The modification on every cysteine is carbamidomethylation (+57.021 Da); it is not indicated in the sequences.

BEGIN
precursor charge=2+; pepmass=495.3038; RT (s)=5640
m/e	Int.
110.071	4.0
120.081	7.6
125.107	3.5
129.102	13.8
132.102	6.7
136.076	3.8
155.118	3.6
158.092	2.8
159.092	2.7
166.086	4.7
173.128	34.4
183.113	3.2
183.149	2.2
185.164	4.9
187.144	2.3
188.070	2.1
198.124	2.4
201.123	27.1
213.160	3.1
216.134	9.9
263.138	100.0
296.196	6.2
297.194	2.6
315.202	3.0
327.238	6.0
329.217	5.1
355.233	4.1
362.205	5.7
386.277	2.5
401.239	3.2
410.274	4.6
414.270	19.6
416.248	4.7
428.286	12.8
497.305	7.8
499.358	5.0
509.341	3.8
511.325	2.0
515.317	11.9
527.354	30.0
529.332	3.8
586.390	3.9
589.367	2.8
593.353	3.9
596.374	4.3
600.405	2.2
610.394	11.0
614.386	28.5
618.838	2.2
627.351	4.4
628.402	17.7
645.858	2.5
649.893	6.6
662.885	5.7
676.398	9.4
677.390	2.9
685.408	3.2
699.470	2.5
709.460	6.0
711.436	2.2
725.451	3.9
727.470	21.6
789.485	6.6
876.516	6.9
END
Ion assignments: 166.086 y1, 263.138 y2, 362.205 y3, 589.367 y5, 676.398 y6, 789.485 y7, 876.516 y8, 201.123 b2, 401.239 b4, 529.332 b5, 628.402 b6, 727.470 b7, 183.113 b2-H2O, 296.196 b3-H2O, 511.325 b5-H2O, 610.394 b6-H2O, 709.460 b7-H2O, 355.233 b7-H2O++, 173.128 a2, 600.405 a6, 699.470 a7, 198.124 internal SK-H2O, 216.134 internal SK, 297.194 internal SKV-H2O, 315.202 internal SKV, 327.238 internal KVV, 329.217 internal LSK, 414.270 internal SKVV, 416.248 internal SLSK, 428.286 internal LSKV, 120.081 imm F
Peptide: LSLSKVVPF [almost certain]
Theoretical neutral mass: 988.5957 Da
Mass error: -2.7 ppm
Bond coverage: 8 of 8
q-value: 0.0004
Protein: Phosphatidylserine lipase ABHD16A (ABHD16A, O95870)
Residues: 88-96
Neutral mass: 988.593 Da

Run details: The sample derives from Homo sapiens. Sample details: material: prefrontal cortex, sarkosyl-insoluble filament extract; clinical group: FTLD-TDP type C; extract: sarkosyl-insoluble, chymotrypsin digest; fraction: 5. Enzyme used for proteolysis: chymotrypsin. Spectra were acquired by HCD fragmentation; the instrument was Q Exactive Plus.